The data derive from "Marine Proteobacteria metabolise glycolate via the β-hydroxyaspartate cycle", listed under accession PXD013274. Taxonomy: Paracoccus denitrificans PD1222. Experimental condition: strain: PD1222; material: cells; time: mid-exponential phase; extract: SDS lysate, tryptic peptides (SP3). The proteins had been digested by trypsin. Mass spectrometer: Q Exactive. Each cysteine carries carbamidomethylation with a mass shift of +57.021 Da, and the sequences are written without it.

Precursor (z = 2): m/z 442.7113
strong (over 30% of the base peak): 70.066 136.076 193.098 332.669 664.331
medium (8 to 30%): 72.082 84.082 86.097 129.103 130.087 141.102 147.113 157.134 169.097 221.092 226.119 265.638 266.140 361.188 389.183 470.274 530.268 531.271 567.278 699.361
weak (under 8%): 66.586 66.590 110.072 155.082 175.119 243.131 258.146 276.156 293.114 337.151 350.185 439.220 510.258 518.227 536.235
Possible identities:
1) GYPGAYEK	99%
Mods: none
Calculated mass: 883.4076 Da
Matched intensity: 73%
Cleavages seen: 6 of 7
Protein match: Phosphoribosylamine--glycine ligase (purD, A1B9A1)
Residues: 336-343
Species: Paracoccus denitrificans
Precursor neutral mass: 883.408 Da
Residues whose order the peaks leave open: G1-Y2
Peak assignments: P immonium (70.066), K-NH3 immonium (84.082), y1-H2O (129.103), y1-NH3 (130.087), Y immonium (136.076), y1 (147.113), PG internal (155.082), a2 (193.098), b2 (221.092), PGA internal (226.119), y2-H2O (258.146), y2 (276.156), YE internal (293.114), y6++ (332.669), YPGA internal (389.183), y3 (439.220), y4 (510.258), PGAYE internal (518.227), y5 (567.278), y6 (664.331)